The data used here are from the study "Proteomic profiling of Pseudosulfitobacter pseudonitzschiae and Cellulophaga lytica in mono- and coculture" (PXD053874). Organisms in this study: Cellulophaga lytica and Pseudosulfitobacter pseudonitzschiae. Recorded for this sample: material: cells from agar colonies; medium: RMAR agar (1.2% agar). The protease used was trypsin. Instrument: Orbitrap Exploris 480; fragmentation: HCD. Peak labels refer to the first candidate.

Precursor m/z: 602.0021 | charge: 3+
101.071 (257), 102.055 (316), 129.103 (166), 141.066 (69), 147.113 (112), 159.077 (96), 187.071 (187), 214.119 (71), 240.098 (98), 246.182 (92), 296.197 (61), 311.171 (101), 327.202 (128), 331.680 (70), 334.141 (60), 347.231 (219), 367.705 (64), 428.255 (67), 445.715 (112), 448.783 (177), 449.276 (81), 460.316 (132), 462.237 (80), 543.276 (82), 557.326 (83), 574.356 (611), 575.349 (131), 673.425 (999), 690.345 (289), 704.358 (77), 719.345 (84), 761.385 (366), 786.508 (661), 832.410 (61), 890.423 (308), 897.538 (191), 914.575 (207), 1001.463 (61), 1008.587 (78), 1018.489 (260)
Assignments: 147.113: y1 +K; 246.182: y2 +V; 347.231: y3 +T; 460.316: y4 +L; 574.356: y5 +N; 673.425: y6 +V; 786.508: y7 +L; 914.575: y8 +Q; 187.071: b2 +AD; 428.255: b4 +LK; 543.276: b5 +D; 690.345: b6 +F; 761.385: b7 +A; 890.423: b8 +E; 445.715: b8^2; 1018.489: b9 +Q; 129.103: y1-18; 557.326: y5-17; 897.538: y8-17; 448.783: y8-18^2; 449.276: y8-17^2; 1001.463: b9-17; 159.077: a2; 214.119: int VN; 327.202: int LVN; 334.141: int DFA; 462.237: int KDFA; 101.071: immonium Q; 102.055: immonium E
Top hit: ADLKDFAEQLVNLTVK
Reliability: confident, 99%
Modifications: none | Calculated mass: 1802.9778 Da | Share of listed intensity explained: 88% | Backbone bonds with an ion: 13 of 15 | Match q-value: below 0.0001 | Protein match: Large ribosomal subunit protein bL12 (rplL, F0RA31) | Position in protein: 2-17 | Organism: Cellulophaga lytica | Precursor neutral mass: 1802.984 Da